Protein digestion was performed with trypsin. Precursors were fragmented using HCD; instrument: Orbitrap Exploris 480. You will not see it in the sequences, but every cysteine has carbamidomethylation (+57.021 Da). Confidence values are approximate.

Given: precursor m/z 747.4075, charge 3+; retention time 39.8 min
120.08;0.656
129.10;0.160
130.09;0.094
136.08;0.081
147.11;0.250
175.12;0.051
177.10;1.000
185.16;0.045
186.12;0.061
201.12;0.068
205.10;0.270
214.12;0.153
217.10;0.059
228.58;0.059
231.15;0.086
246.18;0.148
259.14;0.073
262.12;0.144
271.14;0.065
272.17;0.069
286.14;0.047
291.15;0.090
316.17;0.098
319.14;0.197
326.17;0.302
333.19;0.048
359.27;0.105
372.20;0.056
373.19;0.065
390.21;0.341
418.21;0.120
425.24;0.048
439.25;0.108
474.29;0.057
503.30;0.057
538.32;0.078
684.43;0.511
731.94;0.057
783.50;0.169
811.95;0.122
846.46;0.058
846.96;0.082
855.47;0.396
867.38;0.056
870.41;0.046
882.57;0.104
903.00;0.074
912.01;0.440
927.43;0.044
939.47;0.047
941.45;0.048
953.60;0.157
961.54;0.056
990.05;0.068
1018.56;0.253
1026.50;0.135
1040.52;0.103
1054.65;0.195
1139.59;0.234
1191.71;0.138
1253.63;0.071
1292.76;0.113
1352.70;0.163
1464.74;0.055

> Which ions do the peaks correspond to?
120.08 = F immonium, 129.10 = y1-H2O, 130.09 = y1-NH3, 147.11 = y1, 177.10 = a2, 201.12 = internal LS, 205.10 = b2, 214.12 = internal GGV, 246.18 = y2, 262.12 = b3, 291.15 = a4, 319.14 = b4, 326.17 = internal PLD, 359.27 = y3, 390.21 = a5, 418.21 = b5, 425.24 = internal VPLD, 439.25 = internal PLDL, 474.29 = y4, 538.32 = internal PLDLV, 684.43 = y6, 731.94 = y14 2+, 783.50 = y7, 811.95 = y15 2+, 846.46 = y16-H2O 2+, 846.96 = y16-NH3 2+, 855.47 = y16 2+, 882.57 = y8, 903.00 = y17-H2O 2+, 912.01 = y17 2+, 953.60 = y9, 961.54 = y18 2+, 990.05 = y19 2+, 1018.56 = y20 2+, 1054.65 = y10, 1191.71 = y11, 1292.76 = y12

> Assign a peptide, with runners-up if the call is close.
GFGGVLSCGLTHTAVVPLDLVK, 0.99

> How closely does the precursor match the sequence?
Using the theoretical m/z of 747.4084, one obtains an error of -1.3 ppm.

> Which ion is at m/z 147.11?
Ion: y1. m/z: 147.11. Corresponds to the last residue (K), charge 1+.

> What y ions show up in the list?
y1, y2, y3, y4, y6, y7, y8, y9, y10, y11, y12, y14, y15, y16, y17, y18, y19 and y20.

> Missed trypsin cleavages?
None were missed.